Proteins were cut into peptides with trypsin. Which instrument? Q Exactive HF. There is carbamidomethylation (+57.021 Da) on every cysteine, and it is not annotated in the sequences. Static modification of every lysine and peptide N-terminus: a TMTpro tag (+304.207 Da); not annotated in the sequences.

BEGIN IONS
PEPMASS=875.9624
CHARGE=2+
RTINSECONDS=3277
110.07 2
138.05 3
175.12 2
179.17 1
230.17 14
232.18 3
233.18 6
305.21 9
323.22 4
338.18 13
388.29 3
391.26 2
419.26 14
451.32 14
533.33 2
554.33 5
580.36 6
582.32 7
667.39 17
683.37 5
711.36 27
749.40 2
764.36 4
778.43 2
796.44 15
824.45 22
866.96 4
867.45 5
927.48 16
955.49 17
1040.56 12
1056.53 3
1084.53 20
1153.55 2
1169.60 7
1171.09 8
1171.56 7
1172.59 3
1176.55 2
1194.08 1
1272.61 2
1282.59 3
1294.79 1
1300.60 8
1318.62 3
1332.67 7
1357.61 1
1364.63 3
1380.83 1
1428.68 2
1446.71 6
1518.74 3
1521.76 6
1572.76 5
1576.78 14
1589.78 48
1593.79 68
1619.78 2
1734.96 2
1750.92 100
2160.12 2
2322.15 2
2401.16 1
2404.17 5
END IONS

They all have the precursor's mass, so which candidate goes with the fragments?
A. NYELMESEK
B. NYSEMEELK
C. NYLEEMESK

Best fit: A
Counting the matched b and y ions gives 16 for A, 6 for B and 11 for C.

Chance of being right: 99%
Fragment matches:
305.21  whole tag
391.26  a1
419.26  b1
451.32  y1
554.33  a2
580.36  y2
582.32  b2
667.39  y3
683.37  a3
711.36  b3
778.43  y4-H2O
796.44  y4
824.45  b4
866.96  p-H2O++
867.45  p-NH3++
927.48  y5
955.49  b5
1040.56  y6
1056.53  a6
1084.53  b6
1153.55  b7-H2O
1169.60  y7
1171.56  b7
1272.61  a8
1282.59  b8-H2O
1300.60  b8
1332.67  y8
1750.92  p